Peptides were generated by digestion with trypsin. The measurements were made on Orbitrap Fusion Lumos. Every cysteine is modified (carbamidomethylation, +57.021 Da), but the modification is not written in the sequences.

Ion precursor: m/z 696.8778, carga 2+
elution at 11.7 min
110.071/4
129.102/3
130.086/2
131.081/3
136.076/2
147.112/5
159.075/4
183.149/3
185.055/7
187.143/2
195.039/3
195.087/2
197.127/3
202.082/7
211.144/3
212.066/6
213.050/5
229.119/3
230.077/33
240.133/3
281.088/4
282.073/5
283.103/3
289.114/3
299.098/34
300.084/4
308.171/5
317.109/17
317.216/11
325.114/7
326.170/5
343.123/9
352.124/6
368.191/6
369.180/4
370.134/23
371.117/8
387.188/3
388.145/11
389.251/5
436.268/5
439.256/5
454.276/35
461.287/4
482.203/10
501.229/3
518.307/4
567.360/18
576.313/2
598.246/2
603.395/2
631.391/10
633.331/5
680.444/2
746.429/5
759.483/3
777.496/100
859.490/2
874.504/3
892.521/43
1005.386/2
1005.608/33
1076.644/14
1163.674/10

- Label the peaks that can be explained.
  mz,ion
147.11,y1 +K
317.22,y3 +GL
454.28,y4 +H
567.36,y5 +I
680.44,y6 +I
777.50,y7 +P
389.25,y7 2+
892.52,y8 +D
1005.61,y9 +L
1076.64,y10 +A
1163.67,y11 +S
230.08,b2 +DN
317.11,b3 +S
388.15,b4 +A
501.23,b5 +L
129.10,y1-H2O
130.09,y1-NH3
436.27,y4-H2O
212.07,b2-H2O
213.05,b2-NH3
299.10,b3-H2O
300.08,b3-NH3
370.13,b4-H2O
371.12,b4-NH3
598.25,b6-H2O
202.08,a2
289.11,a3
131.08,int. SA-CO
159.08,int. SA
183.15,int. PI-CO
195.09,int. HG
211.14,int. PI
229.12,int. LD
308.17,int. IHG
326.17,int. LDP
387.19,int. SALD
439.26,int. LDPI
461.29,int. PIIH
518.31,int. PIIHG
631.39,int. PIIHGL
110.07,H immonium

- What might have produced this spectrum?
  DNSALDPIIHGLK, 0.99